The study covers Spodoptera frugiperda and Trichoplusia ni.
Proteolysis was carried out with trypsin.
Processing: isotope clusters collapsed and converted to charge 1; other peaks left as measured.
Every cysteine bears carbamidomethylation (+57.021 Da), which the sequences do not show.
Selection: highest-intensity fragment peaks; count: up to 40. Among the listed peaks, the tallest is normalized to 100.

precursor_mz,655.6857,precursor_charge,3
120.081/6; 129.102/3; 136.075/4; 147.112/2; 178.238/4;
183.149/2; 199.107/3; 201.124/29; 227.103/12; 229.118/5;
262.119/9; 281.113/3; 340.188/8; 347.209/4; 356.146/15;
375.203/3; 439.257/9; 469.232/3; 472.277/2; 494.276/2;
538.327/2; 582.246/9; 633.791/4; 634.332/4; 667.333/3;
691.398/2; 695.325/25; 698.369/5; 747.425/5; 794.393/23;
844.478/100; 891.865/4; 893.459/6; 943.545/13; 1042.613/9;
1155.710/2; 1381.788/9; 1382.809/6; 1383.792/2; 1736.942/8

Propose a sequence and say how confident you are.
DLPEEPEIVVPIEETKK 99%

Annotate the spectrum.
129.102 y1-H2O | 147.112 y1 | 199.107 PE-CO internal | 201.124 a2 | 227.103 PE internal | 229.118 b2 | 340.188 LPE internal | 356.146 PEE internal | 439.257 PEIV internal | 469.232 LPEE internal | 472.277 y8^2 | 538.327 PEIVV internal | 691.398 y12^2 | 695.325 PEEPEI internal | 698.369 PIEETK internal | 747.425 y6 | 844.478 y7 | 943.545 y8 | 1042.613 y9 | 1155.710 y10 | 1381.788 y12 | 1736.942 y15

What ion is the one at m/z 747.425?
The peak at m/z 747.425 is y6: the last 6 residues (IEETKK), charge 1+.